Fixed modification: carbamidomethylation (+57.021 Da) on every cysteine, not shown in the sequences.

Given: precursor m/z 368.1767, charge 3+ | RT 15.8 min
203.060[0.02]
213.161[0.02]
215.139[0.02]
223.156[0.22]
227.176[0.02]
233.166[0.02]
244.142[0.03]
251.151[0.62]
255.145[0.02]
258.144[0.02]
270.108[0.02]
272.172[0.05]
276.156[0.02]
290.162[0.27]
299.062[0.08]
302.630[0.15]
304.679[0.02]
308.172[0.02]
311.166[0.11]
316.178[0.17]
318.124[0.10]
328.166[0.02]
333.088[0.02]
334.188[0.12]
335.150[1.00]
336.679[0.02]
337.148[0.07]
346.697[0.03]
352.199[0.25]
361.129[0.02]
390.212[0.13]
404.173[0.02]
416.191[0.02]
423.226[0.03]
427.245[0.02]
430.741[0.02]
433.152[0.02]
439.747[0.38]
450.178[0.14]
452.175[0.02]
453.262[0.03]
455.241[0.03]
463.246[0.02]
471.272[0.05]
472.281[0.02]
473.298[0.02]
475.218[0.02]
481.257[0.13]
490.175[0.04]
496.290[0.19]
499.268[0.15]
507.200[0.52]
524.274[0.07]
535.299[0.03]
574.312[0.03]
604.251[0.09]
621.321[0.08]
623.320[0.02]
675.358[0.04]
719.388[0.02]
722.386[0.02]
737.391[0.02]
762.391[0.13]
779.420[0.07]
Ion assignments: y2 +CR at 335.150 | y3 +N(+0.98) at 450.178 | y4 +G at 507.200 | y5 +P at 604.251 | y5^2 at 302.630 | b2 +HL at 251.151 | b3 +T at 352.199 | b4 +F at 499.268 | y2-17 at 318.124 | y3-17 at 433.152 | y4-17 at 490.175 | b3-18 at 334.188 | b4-18 at 481.257 | a2 at 223.156 | a4 at 471.272 | LT internal at 215.139 | PGN(+0.98) internal at 270.108 | GN(+0.98)C internal at 333.088
Call: HLTFPGN(+0.98)CR
Confidence: confident, 99%
Lower-ranked matches: none
Mass error: +5.2 ppm
Matched intensity: 59%
Cleavages seen: 6 of 8
Precursor neutral mass: 1101.508 Da
Order taken from the database: H1-L2, C8-R9

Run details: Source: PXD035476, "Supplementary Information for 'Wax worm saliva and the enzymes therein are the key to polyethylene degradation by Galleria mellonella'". The sample comes from Galleria mellonella. Sample conditions: material: saliva; time: larva; medium: beeswax. The proteins had been digested by trypsin. Instrument of acquisition: Q Exactive HF.